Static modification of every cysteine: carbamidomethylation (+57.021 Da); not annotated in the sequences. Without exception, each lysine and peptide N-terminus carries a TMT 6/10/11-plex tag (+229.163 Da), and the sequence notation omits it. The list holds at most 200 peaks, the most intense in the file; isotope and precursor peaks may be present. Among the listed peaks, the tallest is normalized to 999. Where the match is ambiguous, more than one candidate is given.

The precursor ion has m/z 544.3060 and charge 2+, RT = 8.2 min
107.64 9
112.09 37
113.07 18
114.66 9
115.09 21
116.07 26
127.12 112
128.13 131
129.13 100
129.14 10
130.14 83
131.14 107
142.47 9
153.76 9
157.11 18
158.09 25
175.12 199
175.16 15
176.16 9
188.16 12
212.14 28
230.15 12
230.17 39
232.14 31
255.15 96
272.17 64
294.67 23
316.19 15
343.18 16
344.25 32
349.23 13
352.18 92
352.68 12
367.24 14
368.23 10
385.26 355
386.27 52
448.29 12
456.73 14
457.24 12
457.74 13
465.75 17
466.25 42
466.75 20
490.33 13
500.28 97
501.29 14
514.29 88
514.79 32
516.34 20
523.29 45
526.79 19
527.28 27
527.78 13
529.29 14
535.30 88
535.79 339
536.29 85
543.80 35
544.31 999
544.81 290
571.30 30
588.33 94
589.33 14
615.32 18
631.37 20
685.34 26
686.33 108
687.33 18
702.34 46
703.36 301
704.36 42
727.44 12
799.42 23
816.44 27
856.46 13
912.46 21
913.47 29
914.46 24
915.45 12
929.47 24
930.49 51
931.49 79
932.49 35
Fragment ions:
175.12 y1 +R
272.17 y2 +P
385.26 y3 +L
500.28 y4 +D
615.32 y5 +D
702.34 y6 +S
386.27 b1 +R
588.33 b3 +SD
703.36 b4 +D
352.18 b4^2+
816.44 b5 +L
157.11 y1-18
158.09 y1-17
255.15 y2-17
367.24 y3-18
368.23 y3-17
571.30 b3-17
685.34 b4-18
686.33 b4-17
343.18 b4-18^2+
799.42 b5-17
535.30 precursor-18^2+
535.79 precursor-17^2+
544.31 precursor^2+
112.09 R-17 immonium
230.17 intact tag
127.12 reporter
128.13 reporter
129.13 reporter
129.14 reporter
130.14 reporter
131.14 reporter
352.68 b4^2+ isotope
501.29 y4 isotope
536.29 precursor-17^2+ isotope
544.81 precursor^2+ isotope
687.33 b4-17 isotope
704.36 b4 isotope
Matches:
#1 RSDDLPR [secure]
Mods: only the fixed ones | Chemical formula: C42[13C]4H79N14[15N]O15 | Calculated monoisotopic mass: 1086.5985 Da | Mass error: -0.9 ppm | Bonds covered: 6 of 6 | Protein: Eukaryotic translation initiation factor 3 subunit A (EIF3A, A0A8V0XE72) | Residues: 940-946 | Taxon: Gallus gallus | Precursor neutral mass: 1086.597 Da | Stretches of unproven order: none

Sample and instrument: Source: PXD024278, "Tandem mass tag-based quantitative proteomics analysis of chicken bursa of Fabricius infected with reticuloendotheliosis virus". Derived from Gallus gallus. Recorded for this sample: strain: specific-pathogen-free chicken; material: bursa of Fabricius; fraction: 5. Digested with trypsin. Note that the data were acquired on Q Exactive Plus with HCD fragmentation.